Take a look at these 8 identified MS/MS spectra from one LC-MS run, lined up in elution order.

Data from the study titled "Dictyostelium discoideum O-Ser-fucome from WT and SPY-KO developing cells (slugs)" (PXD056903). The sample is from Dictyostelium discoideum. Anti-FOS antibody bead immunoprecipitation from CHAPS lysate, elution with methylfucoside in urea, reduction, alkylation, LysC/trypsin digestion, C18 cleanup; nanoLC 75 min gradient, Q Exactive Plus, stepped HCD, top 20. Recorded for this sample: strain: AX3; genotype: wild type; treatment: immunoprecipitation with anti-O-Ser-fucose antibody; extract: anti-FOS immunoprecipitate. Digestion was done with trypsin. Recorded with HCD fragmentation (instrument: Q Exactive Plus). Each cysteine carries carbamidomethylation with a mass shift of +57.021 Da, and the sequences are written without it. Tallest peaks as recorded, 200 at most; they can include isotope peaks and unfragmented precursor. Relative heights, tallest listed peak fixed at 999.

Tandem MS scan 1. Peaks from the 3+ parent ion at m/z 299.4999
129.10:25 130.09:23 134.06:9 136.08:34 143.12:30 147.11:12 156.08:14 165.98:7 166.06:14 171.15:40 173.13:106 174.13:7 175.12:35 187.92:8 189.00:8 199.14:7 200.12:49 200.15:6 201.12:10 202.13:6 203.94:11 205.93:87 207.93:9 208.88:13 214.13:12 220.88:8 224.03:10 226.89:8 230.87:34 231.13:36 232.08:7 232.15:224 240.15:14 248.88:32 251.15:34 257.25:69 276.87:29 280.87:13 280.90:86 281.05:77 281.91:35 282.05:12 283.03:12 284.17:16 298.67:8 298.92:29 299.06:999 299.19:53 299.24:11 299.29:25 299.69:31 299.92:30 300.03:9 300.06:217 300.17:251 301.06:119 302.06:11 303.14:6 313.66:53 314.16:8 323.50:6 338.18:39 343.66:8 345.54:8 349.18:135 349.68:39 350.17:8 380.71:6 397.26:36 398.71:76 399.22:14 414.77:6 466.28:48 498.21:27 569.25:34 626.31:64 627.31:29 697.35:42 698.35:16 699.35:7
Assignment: VVACYRK with an M+1 precursor
How sure: 99%
Mods: only the fixed ones
Monoisotopic mass: 894.4746 Da
Backbone bonds with an ion: 5 of 6
Taxon: Dictyostelium discoideum
Peak labels: y1-H2O at 129.10 | y1-NH3 at 130.09 | Y immonium at 136.08 | y1 at 147.11 | a2 at 171.15 | b2 at 199.14 | y4++ at 313.66 | y4++ M+1 at 314.16 | y5++ at 349.18 | y5++ M+1 at 349.68 | y6++ at 398.71 | y6++ M+1 at 399.22 | y3 at 466.28 | y4 at 626.31 | y4 M+1 at 627.31 | y5 at 697.35 | y5 M+1 at 698.35 | y5 M+2 at 699.35

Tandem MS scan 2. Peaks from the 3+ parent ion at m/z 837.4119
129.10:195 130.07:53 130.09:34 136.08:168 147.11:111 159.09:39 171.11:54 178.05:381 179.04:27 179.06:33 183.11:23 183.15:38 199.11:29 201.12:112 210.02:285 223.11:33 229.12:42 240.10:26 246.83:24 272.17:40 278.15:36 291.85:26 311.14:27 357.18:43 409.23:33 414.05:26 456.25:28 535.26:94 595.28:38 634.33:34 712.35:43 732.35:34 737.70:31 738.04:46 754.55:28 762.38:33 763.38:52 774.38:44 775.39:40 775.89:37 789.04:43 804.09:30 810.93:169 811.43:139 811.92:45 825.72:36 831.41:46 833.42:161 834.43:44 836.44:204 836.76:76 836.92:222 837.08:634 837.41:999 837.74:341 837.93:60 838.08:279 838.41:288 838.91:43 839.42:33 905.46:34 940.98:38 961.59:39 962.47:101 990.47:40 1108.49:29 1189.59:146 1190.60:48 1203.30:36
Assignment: VEKAPTESYSDIGGLEAQVQEMK with an M+1 precursor
How sure: 90%
Mods: none
Monoisotopic mass: 2508.2054 Da
Backbone bonds with an ion: 9 of 22
Taxon: Dictyostelium discoideum
Peak labels: y1-H2O at 129.10 | y1-NH3 at 130.09 | Y immonium at 136.08 | y1 at 147.11 | a2 at 201.12 | b2 at 229.12 | y2 at 278.15 | internal VQE at 357.18 | y4 at 535.26 | y5 at 634.33 | y6 at 762.38 | y6 M+1 at 763.38 | b15++ at 774.38 | y7 at 833.42 | y7 M+1 at 834.43 | y11 at 1189.59 | y11 M+1 at 1190.60

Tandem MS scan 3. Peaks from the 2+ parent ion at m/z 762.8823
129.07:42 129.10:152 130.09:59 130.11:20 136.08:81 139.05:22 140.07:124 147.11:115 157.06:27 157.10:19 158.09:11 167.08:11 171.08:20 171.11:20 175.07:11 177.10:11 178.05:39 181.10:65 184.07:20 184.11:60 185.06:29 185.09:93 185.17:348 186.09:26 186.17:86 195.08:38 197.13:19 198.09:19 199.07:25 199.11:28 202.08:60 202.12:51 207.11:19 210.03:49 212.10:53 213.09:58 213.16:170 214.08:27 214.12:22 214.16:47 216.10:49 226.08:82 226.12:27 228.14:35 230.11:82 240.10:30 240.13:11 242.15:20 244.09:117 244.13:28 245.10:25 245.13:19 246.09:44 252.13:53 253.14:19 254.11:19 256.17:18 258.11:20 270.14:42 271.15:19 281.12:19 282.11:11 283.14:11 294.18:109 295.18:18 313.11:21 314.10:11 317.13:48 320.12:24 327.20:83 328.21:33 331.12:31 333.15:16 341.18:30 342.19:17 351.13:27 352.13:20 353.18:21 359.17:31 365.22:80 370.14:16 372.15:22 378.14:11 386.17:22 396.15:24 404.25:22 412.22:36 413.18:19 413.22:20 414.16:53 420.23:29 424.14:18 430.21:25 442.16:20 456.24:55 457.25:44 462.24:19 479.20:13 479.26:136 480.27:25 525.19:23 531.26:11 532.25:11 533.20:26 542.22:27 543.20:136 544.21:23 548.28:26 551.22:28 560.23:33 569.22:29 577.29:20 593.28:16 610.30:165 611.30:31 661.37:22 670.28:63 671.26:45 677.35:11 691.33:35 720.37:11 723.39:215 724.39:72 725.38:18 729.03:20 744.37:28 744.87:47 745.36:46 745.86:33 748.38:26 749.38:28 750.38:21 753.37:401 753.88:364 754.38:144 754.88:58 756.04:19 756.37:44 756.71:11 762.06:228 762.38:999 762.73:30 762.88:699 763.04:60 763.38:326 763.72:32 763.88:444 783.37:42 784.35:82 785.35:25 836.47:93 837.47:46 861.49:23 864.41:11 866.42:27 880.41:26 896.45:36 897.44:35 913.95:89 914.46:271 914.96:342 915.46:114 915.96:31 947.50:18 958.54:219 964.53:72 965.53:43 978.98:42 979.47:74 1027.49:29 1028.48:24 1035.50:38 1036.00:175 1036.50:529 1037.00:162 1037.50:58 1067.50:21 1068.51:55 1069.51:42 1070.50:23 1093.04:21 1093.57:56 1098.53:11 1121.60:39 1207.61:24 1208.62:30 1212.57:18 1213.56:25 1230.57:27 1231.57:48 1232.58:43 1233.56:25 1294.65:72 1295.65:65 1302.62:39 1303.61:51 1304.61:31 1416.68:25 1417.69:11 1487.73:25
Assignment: QTSNEQILMNAFK with an M+1 precursor
How sure: 99%
Mods: none
Monoisotopic mass: 1522.7450 Da
Backbone bonds with an ion: 11 of 12
Taxon: Dictyostelium discoideum
Peak labels: y1-H2O at 129.10 | y1-NH3 at 130.09 | y1-H2O M+1 at 130.11 | y1 at 147.11 | a2 at 202.12 | b2-H2O at 212.10 | b2-NH3 at 213.09 | b2 at 230.11 | y2 at 294.18 | y2 M+1 at 295.18 | internal SNE-H2O at 313.11 | internal MNA at 317.13 | internal SNE at 331.12 | internal NAF at 333.15 | internal LMN at 359.17 | y3 at 365.22 | internal NEQ at 372.15 | b4-H2O at 413.18 | b4-NH3 at 414.16 | y4-NH3 at 462.24 | y4 at 479.26 | y4 M+1 at 480.27 | b5-H2O at 542.22 | b5-NH3 at 543.20 | b5-NH3 M+1 at 544.21 | b5 at 560.23 | y5-NH3 at 593.28 | y5 at 610.30 | y5 M+1 at 611.30 | b6-H2O at 670.28 | b6-NH3 at 671.26 | y6 at 723.39 | y6 M+1 at 724.39 | precursor-H2O++ at 753.37 | precursor-H2O++ M+1 at 753.88 | precursor-H2O++ M+2 at 754.38 | precursor-H2O++ M+3 at 754.88 | precursor++ at 762.38 | precursor++ M+1 at 762.88 | precursor++ M+2 at 763.38 | precursor++ M+3 at 763.88 | b7-H2O at 783.37 | b7-NH3 at 784.35 | b7-NH3 M+1 at 785.35 | y7 at 836.47 | y7 M+1 at 837.47 | b8-H2O at 896.45 | b8 at 914.46 | b8 M+1 at 915.46 | y8-NH3 at 947.50 | y8 at 964.53 | y8 M+1 at 965.53 | b9-H2O at 1027.49 | b9-NH3 at 1028.48 | y9 at 1093.57 | y10 at 1207.61 | y10 M+1 at 1208.62 | b11-H2O at 1212.57 | b11-NH3 at 1213.56 | b11 at 1230.57 | b11 M+1 at 1231.57 | b11 M+2 at 1232.58 | y11 at 1294.65 | y11 M+1 at 1295.65

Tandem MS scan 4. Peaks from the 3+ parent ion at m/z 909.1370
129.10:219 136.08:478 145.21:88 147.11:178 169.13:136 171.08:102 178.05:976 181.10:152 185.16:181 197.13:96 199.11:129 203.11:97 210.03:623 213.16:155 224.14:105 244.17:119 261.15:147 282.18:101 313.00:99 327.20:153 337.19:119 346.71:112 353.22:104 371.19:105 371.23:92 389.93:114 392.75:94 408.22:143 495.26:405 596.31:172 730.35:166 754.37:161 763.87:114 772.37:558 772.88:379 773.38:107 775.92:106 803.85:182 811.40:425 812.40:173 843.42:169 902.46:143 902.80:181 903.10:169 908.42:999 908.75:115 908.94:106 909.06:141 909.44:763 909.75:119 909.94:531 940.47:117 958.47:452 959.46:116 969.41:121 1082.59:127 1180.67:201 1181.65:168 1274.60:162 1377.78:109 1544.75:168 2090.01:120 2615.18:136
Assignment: LVSAPVSATPSAVPTATSQFGGTTSFNK with an M+2 precursor
How sure: 90%
Mods: none
Monoisotopic mass: 2722.3814 Da
Backbone bonds with an ion: 12 of 27
Taxon: Dictyostelium discoideum
Peak labels: y1-H2O at 129.10 | y1 at 147.11 | internal PV-CO at 169.13 | internal TP-H2O at 181.10 | a2 at 185.16 | internal PV at 197.13 | internal TP at 199.11 | b2 at 213.16 | y2 at 261.15 | b3-H2O at 282.18 | b4-H2O at 353.22 | internal PTAT at 371.19 | b4 at 371.23 | y3 at 408.22 | y4 at 495.26 | y5 at 596.31 | y7 at 754.37 | y15-NH3++ at 763.87 | y15++ at 772.37 | y15++ M+1 at 772.88 | y15++ M+2 at 773.38 | y8 at 811.40 | y8 M+1 at 812.40 | precursor-H2O+++ at 902.46 | precursor-H2O+++ M+1 at 902.80 | y9-H2O at 940.47 | y9 at 958.47 | b13 at 1180.67 | y12 at 1274.60

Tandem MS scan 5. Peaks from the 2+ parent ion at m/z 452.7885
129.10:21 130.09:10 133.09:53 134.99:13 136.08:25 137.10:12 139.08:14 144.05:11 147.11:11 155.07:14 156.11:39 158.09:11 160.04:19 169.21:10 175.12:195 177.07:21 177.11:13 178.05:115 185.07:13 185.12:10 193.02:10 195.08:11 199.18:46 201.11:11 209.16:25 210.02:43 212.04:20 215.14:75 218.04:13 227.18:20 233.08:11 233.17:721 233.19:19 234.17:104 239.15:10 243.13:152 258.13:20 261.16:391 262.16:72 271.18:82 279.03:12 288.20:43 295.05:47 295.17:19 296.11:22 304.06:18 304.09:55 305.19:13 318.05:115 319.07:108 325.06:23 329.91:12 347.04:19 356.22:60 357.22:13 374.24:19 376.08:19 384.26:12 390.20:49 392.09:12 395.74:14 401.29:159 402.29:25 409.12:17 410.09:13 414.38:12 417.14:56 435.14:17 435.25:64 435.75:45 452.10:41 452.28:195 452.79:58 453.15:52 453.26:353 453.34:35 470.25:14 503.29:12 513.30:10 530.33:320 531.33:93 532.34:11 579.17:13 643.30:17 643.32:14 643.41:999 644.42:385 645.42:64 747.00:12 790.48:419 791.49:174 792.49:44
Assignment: IFLELIR with an M+1 precursor
How sure: 99%
Mods: none
Monoisotopic mass: 902.5589 Da
Backbone bonds with an ion: 6 of 6
Peak labels: y1-NH3 at 158.09 | y1 at 175.12 | internal LI-CO at 199.18 | internal LE-CO at 215.14 | internal LI at 227.18 | a2 at 233.17 | a2 M+1 at 234.17 | internal LE at 243.13 | b2 at 261.16 | b2 M+1 at 262.16 | y2-NH3 at 271.18 | y2 at 288.20 | internal LEL at 356.22 | internal LEL M+1 at 357.22 | b3 at 374.24 | y3-NH3 at 384.26 | internal FLE at 390.20 | y6++ at 395.74 | y3 at 401.29 | y3 M+1 at 402.29 | precursor++ at 452.28 | precursor++ M+1 at 452.79 | b4 at 503.29 | y4-NH3 at 513.30 | y4 at 530.33 | y4 M+1 at 531.33 | y4 M+2 at 532.34 | y5 at 643.41 | y5 M+1 at 644.42 | y5 M+2 at 645.42 | y6 at 790.48 | y6 M+1 at 791.49 | y6 M+2 at 792.49

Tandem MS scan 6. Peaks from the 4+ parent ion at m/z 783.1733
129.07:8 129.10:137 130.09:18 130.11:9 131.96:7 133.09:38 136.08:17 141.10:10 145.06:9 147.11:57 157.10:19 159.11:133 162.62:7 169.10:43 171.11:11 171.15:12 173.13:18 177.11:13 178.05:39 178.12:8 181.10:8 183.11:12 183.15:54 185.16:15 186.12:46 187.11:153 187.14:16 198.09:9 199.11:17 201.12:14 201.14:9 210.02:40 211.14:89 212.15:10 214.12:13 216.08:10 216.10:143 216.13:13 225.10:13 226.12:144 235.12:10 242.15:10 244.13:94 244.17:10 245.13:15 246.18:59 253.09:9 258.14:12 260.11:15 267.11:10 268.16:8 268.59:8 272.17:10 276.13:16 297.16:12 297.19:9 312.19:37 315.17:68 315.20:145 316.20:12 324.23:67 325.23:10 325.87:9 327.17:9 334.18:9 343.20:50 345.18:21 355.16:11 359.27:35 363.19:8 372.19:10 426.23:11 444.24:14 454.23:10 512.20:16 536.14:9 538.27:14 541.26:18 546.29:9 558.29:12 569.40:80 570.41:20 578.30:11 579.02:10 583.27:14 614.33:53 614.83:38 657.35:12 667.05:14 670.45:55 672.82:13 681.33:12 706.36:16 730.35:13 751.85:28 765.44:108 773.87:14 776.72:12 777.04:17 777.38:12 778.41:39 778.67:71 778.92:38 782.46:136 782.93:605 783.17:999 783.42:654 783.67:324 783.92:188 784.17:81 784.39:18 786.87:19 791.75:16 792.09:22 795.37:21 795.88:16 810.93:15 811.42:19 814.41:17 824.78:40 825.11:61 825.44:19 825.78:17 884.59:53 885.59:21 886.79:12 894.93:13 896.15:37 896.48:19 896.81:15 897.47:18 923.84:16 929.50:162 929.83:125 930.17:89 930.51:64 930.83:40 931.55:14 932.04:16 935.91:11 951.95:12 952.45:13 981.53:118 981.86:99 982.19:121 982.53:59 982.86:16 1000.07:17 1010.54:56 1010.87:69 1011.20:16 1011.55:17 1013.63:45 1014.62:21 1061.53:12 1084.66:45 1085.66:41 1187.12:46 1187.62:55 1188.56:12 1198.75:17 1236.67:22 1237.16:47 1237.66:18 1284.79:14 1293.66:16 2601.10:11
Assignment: VSGVTNVVCVDHPTLEHSLAETITPIIVK with an M+1 precursor
How sure: 99%
Mods: only the fixed ones
Monoisotopic mass: 3127.6587 Da
Backbone bonds with an ion: 19 of 28
Taxon: Dictyostelium discoideum
Peak labels: y1-H2O at 129.10 | y1-NH3 at 130.09 | y1-H2O M+1 at 130.11 | internal SG at 145.06 | y1 at 147.11 | internal GV at 157.10 | a2 at 159.11 | b2-H2O at 169.10 | internal PT-CO at 171.11 | internal VT-CO at 173.13 | internal PT-H2O at 181.10 | internal VT-H2O at 183.11 | internal PI-CO at 183.15 | internal NV-CO at 186.12 | b2 at 187.11 | internal TN-H2O at 198.09 | internal PT at 199.11 | internal VT at 201.12 | internal PI at 211.14 | internal PI M+1 at 212.15 | internal NV at 214.12 | internal TN at 216.10 | a3 at 216.13 | internal HS at 225.10 | b3-H2O at 226.12 | internal HP at 235.12 | b3 at 244.13 | b3 M+1 at 245.13 | y2 at 246.18 | internal DH at 253.09 | internal GVT at 258.14 | internal VC at 260.11 | internal EH at 267.11 | internal VTN-H2O at 297.16 | internal PTL at 312.19 | internal VTN at 315.17 | a4 at 315.20 | a4 M+1 at 316.20 | internal PII at 324.23 | internal PII M+1 at 325.23 | b4 at 343.20 | internal SGVT at 345.18 | y3 at 359.27 | internal GVTN at 372.19 | b5-H2O at 426.23 | b5 at 444.24 | internal CVDH at 512.20 | b6-NH3 at 541.26 | b6 at 558.29 | y5 at 569.40 | y5 M+1 at 570.41 | internal PTLEH at 578.30 | b7 at 657.35 | y18+++ at 667.05 | y6 at 670.45 | precursor-H2O++++ at 778.41 | precursor-NH3++++ at 778.67 | precursor-NH3++++ M+1 at 778.92 | precursor++++ at 782.93 | precursor++++ M+1 at 783.17 | precursor++++ M+2 at 783.42 | precursor++++ M+3 at 783.67 | y21+++ at 791.75 | y21+++ M+1 at 792.09 | y22+++ at 824.78 | y22+++ M+1 at 825.11 | y22+++ M+2 at 825.44 | y22+++ M+3 at 825.78 | y8 at 884.59 | y8 M+1 at 885.59 | y25+++ at 929.50 | y25+++ M+1 at 929.83 | y17++ at 931.55 | y27+++ at 981.53 | y27+++ M+1 at 981.86 | y27+++ M+2 at 982.19 | y27+++ M+3 at 982.53 | y18++ at 1000.07 | y28+++ at 1010.54 | y28+++ M+1 at 1010.87 | y28+++ M+2 at 1011.20 | y9 at 1013.63 | y10 at 1084.66 | y21++ at 1187.12 | y21++ M+1 at 1187.62 | y22++ at 1236.67 | y22++ M+1 at 1237.16 | y22++ M+2 at 1237.66 | y12 at 1284.79

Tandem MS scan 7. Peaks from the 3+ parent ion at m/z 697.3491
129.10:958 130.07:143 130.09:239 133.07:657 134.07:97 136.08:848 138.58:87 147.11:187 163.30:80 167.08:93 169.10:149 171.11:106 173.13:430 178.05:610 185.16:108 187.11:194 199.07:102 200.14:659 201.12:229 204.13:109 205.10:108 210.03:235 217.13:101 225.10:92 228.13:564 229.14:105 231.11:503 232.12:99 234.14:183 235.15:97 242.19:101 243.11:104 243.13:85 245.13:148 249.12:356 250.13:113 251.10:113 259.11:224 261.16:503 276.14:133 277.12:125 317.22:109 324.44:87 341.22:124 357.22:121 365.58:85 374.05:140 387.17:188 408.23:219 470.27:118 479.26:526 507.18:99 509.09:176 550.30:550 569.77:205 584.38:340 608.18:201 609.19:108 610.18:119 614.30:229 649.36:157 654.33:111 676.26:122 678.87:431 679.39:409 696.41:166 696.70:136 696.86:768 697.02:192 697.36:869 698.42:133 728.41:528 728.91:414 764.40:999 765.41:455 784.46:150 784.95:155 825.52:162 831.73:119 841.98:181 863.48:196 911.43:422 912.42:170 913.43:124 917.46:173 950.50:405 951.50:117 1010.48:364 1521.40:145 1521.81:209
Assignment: IKDFEDYVQSVDVAAFNK with an M+2 precursor
How sure: 99%
Mods: none
Monoisotopic mass: 2087.0211 Da
Backbone bonds with an ion: 13 of 17
Taxon: Dictyostelium discoideum
Peak labels: y1-H2O at 129.10 | y1-NH3 at 130.09 | Y immonium at 136.08 | y1 at 147.11 | b2 at 242.19 | y2 at 261.16 | b3 at 357.22 | y3 at 408.23 | y4 at 479.26 | internal DFED at 507.18 | y5 at 550.30 | b9++ at 569.77 | y6 at 649.36 | y7 at 764.40 | y8 at 863.48 | b7 at 911.43 | y9 at 950.50 | y9 M+1 at 951.50 | b8 at 1010.48

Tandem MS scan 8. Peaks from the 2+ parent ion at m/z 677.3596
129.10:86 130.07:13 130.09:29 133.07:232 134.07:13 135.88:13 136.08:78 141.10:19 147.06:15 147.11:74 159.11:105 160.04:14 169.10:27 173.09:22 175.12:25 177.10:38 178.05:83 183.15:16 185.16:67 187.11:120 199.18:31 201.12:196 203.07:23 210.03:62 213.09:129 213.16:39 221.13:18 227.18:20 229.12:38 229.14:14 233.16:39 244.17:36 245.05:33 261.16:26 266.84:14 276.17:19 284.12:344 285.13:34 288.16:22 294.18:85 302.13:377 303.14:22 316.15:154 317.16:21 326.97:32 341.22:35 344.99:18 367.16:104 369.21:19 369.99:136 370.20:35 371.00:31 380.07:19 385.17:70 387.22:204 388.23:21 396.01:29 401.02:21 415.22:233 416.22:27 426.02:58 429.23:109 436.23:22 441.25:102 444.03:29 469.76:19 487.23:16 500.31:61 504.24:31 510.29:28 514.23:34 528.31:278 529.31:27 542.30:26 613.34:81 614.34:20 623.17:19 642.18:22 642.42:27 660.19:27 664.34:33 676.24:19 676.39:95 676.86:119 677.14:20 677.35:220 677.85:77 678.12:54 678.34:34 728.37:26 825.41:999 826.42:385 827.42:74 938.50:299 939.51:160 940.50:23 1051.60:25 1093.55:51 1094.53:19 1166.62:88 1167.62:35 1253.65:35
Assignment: VSDILPDATFFK with an M+1 precursor
How sure: 99%
Mods: none
Monoisotopic mass: 1351.7024 Da
Backbone bonds with an ion: 11 of 11
Taxon: Dictyostelium discoideum
Peak labels: y1-H2O at 129.10 | y1-NH3 at 130.09 | y1 at 147.11 | a2 at 159.11 | b2-H2O at 169.10 | internal AT at 173.09 | b2 at 187.11 | internal IL-CO at 199.18 | internal DI-CO at 201.12 | internal SD at 203.07 | internal PD at 213.09 | internal IL at 227.18 | internal DI at 229.12 | b3-H2O at 284.12 | b3-H2O M+1 at 285.13 | y2 at 294.18 | b3 at 302.13 | b3 M+1 at 303.14 | internal SDI at 316.15 | internal SDI M+1 at 317.16 | internal PDAT at 385.17 | a4 at 387.22 | a4 M+1 at 388.23 | b4 at 415.22 | b4 M+1 at 416.22 | y3 at 441.25 | y8++ at 469.76 | a5 at 500.31 | b5-H2O at 510.29 | b5 at 528.31 | b5 M+1 at 529.31 | y4 at 542.30 | y5 at 613.34 | y5 M+1 at 614.34 | precursor++ at 676.86 | y6 at 728.37 | y7 at 825.41 | y7 M+1 at 826.42 | y7 M+2 at 827.42 | y8 at 938.50 | y9 at 1051.60 | y10 at 1166.62 | y10 M+1 at 1167.62 | y11 at 1253.65